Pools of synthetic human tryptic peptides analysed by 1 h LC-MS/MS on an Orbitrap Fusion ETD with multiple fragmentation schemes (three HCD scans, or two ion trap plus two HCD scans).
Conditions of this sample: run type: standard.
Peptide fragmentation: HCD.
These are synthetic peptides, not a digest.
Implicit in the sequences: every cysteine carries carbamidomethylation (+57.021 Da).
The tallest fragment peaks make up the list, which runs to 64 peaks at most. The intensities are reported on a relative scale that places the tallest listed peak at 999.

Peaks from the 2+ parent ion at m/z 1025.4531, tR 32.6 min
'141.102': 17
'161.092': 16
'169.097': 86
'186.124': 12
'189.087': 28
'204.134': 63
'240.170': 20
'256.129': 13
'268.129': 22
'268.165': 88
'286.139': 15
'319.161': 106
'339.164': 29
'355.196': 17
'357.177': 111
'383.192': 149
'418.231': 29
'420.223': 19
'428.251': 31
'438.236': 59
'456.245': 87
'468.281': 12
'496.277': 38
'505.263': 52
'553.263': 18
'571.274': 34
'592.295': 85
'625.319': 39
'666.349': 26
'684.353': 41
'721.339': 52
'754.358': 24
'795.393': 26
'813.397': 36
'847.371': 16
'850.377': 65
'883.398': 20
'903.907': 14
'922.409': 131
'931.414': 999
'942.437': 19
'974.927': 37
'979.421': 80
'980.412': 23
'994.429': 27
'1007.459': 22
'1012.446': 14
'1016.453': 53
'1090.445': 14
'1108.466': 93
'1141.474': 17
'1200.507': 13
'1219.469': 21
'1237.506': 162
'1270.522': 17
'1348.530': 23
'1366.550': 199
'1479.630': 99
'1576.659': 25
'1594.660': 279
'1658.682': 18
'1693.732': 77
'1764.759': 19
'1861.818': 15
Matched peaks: 141.102 is int. PA-CO, 161.092 is a2, 169.097 is int. PA, 186.124 is y2-H2O, 189.087 is b2, 204.134 is y2, 256.129 is int. SPA, 268.129 is b3-H2O, 268.165 is int. PAV, 286.139 is b3, 319.161 is y3, 339.164 is b4-H2O, 355.196 is int. SPAV, 357.177 is b4, 383.192 is int. PAVD, 418.231 is y4, 428.251 is a5, 438.236 is b5-H2O, 456.245 is b5, 496.277 is int. PAVDL, 505.263 is y5, 553.263 is b6-H2O, 571.274 is b6, 592.295 is y6, 625.319 is int. PAVDLE, 666.349 is b7-H2O, 684.353 is b7, 721.339 is y7, 795.393 is b8-H2O, 813.397 is b8, 847.371 is y15++, 850.377 is y8, 922.409 is y17-H2O++, 931.414 is y17++, 942.437 is b9, 974.927 is y18++, 979.421 is y9, 1016.453 is prec-H2O++, 1090.445 is y10-H2O, 1108.466 is y10, 1237.506 is y11, 1348.530 is y12-H2O, 1366.550 is y12, 1479.630 is y13, 1576.659 is y14-H2O, 1594.660 is y14, 1693.732 is y15, 1764.759 is y16, 1861.818 is y17
Candidate sequences:
#1 TSPAVDLEEEEEESSVDGK: 0.99
Formula: C83H132N20O40
Calculated mass: 2048.8910 Da
Precursor mass error: +0.3 ppm
Intensity explained: 93%
Cleavages seen: 17 of 18